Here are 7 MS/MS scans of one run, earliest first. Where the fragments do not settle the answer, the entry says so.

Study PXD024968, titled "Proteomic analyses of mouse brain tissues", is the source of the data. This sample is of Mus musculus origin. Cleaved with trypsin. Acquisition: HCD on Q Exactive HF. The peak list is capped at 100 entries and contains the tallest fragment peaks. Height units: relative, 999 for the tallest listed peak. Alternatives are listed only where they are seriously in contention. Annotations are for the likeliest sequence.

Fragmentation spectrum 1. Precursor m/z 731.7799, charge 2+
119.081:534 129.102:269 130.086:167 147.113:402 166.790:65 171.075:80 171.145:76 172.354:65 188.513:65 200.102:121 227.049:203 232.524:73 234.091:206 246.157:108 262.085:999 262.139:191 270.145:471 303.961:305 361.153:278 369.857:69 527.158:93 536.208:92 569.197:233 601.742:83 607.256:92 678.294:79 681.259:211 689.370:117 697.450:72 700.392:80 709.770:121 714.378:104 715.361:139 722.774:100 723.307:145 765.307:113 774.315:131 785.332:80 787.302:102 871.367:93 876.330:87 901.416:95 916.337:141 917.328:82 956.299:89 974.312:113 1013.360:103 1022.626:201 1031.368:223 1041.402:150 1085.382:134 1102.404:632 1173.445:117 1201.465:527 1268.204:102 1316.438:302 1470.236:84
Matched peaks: b2 (262.085), y10 (1102.404), y11 (1201.465), y1 (147.113), b12 (1316.438), b3 (361.153), y1-H2O (129.102), y9 (1031.368), y12²⁺ (681.259), a2 (234.091), y2 (262.139), y1-NH3 (130.086), b10 (1041.402), y8 (916.337), y10-NH3 (1085.382), y7 (765.307), y9-H2O (1013.360), precursor-H2O²⁺ (722.774), y4 (536.208), y5 (607.256), y6 (678.294)
Candidates, best first:
  TC[Carbamidomethyl]VADESAANC[Carbamidomethyl]DK with a sodium ion in place of a proton (+21.982 Da); the site is not settled (90%)

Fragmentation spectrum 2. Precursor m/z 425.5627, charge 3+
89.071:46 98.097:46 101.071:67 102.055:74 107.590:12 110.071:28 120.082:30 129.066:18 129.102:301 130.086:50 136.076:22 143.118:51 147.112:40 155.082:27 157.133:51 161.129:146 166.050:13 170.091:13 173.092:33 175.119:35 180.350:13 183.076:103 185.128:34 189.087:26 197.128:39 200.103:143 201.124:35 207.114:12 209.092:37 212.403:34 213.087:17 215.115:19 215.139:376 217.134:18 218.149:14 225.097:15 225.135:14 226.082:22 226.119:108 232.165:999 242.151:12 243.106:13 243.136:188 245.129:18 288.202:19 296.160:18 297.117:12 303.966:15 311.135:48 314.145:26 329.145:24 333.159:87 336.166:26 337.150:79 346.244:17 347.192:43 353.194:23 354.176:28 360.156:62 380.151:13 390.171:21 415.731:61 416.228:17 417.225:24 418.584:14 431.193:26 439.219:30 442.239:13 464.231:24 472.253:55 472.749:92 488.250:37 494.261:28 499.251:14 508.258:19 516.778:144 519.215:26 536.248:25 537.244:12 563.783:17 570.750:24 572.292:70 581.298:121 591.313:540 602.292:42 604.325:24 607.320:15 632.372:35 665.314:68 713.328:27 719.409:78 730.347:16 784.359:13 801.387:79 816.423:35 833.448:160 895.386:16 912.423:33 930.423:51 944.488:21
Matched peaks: -
Candidates, best first: none found

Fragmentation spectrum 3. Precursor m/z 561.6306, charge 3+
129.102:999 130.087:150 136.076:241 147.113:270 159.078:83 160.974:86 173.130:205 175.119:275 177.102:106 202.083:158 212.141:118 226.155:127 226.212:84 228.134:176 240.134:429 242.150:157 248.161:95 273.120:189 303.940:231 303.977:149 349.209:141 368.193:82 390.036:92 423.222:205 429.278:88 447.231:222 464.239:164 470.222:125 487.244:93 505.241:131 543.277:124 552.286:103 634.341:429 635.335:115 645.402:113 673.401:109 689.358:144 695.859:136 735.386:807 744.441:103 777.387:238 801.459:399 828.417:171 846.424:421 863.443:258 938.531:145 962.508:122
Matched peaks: y8 (801.459), y1 (175.119), Y immonium (136.076), y14²⁺ (777.387), y4 (447.231), internal SGQ (273.120), y13³⁺ (464.239), internal GAL (242.150), y13²⁺ (695.859), b9²⁺ (505.241), y6 (673.401), y7 (744.441)
Candidates, best first:
  KYYSTTHGALLSGQR via the M+1 peak (99%)

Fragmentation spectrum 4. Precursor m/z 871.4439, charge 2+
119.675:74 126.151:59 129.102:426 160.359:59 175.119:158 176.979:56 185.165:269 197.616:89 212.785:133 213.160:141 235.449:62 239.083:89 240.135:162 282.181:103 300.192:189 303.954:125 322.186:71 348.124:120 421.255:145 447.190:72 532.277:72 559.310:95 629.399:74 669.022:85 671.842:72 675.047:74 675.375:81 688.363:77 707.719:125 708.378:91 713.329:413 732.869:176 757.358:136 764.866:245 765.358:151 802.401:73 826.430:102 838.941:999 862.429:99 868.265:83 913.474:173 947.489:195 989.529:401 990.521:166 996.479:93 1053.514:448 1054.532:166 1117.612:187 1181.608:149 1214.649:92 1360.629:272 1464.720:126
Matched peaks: precursor-CH4SO²⁺ (838.941), y9 (1053.514), a2 (185.165), y13²⁺ (764.866), b3 (300.192), y10-CH4SO (1117.612), y13-CH4SO²⁺ (732.869), y1 (175.119), y10 (1181.608), y3 (421.255), b2 (213.160), y13-CH4SO (1464.720), internal SME (348.124), b3-H2O (282.181), precursor-NH3²⁺ (862.429), b6 (688.363), y2 (322.186)
Candidates, best first:
  VISMEKGGNM[Oxidation]KEVFR via the M+1 peak (99%)

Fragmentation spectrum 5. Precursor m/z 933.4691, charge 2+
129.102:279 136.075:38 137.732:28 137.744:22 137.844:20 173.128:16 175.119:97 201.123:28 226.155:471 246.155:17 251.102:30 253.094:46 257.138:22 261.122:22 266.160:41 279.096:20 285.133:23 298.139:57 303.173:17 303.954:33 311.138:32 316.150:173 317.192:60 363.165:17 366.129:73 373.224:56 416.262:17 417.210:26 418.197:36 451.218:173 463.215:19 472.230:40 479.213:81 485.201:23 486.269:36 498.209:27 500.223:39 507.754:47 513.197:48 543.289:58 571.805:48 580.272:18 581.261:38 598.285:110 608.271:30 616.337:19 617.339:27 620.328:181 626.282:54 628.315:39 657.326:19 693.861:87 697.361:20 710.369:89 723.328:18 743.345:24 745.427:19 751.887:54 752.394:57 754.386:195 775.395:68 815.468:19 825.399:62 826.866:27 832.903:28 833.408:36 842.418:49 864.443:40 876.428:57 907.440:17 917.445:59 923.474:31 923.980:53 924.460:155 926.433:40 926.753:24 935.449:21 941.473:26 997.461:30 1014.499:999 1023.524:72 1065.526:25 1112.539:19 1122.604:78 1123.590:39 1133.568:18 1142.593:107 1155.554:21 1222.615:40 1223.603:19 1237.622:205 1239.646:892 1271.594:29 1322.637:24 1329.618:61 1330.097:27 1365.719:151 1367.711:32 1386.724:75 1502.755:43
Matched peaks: y9 (1014.499), y11 (1239.646), internal PK (226.155), y7 (754.386), y11²⁺ (620.328), b3 (316.150), a4 (451.218), precursor-NH3²⁺ (924.460), a5 (598.285), y10 (1142.593), y1 (175.119), y12²⁺ (693.861), b4 (479.213), y12 (1386.724), internal SDY (366.129), y13²⁺ (775.395), y3 (317.192), y8 (917.445), y5 (543.289), y15²⁺ (876.428), b3-H2O (298.139), internal FPK (373.224), b5 (626.282), internal SDYF (513.197), y10²⁺ (571.805), y9²⁺ (507.754), y11-NH3 (1222.615), Y immonium (136.075), internal PKPY (486.269), b7-H2O (833.408), internal YF (311.138), internal DY-CO (251.102), y9-NH3 (997.461), b5-H2O (608.271), y14²⁺ (832.903), b2 (201.123), b11 (1322.637), internal PY (261.122), internal PKPYPN (697.361), internal DY (279.096), y6 (657.326), internal PNPEAA (580.272), b6 (723.328), y2 (246.155), a2 (173.128)
Candidates, best first:
  LSDYFPKPYPNPEAAR via the M+1 peak (90%)

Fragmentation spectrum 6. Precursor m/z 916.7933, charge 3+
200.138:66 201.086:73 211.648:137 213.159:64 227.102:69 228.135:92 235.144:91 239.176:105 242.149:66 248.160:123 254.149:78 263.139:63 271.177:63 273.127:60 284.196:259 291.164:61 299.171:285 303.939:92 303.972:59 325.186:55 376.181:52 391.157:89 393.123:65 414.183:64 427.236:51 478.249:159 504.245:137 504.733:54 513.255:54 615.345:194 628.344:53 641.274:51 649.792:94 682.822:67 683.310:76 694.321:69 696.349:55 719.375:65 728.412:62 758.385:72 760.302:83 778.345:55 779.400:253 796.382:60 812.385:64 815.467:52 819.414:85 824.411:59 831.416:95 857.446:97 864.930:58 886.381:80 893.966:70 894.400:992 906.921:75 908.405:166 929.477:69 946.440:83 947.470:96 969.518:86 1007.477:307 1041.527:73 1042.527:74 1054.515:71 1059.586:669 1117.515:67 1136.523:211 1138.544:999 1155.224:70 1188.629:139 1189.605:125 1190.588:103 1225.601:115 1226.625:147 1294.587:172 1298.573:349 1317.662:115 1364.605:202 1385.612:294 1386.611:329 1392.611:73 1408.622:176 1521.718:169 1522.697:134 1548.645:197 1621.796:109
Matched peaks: y7 (894.400), y8 (1007.477), b3 (299.171), y9 (1136.523), y12 (1408.622), y11 (1294.587), y13 (1521.718), y8²⁺ (504.245), y21²⁺ (1189.605), y5 (683.310), internal IAG (242.149), a3 (271.177), b9-NH3 (796.382), internal LPN (325.186), b5 (427.236)
Candidates, best first:
  ANIAGATDVKWVLNGTELPNSEEYR via the M+1 peak (85%)

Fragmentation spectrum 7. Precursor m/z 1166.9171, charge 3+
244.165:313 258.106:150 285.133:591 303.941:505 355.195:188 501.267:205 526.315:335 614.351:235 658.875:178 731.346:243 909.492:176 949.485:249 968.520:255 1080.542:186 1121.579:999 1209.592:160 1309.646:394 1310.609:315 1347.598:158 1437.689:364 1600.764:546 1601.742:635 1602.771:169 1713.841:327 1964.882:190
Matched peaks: y11 (1121.579), b2 (285.133), b4 (526.315), b8 (968.520), y9 (909.492)
Candidates, best first:
  FHKLVIDDVRPEDEGDYTFVPDGYALSLSAK via the M+2 peak (60%)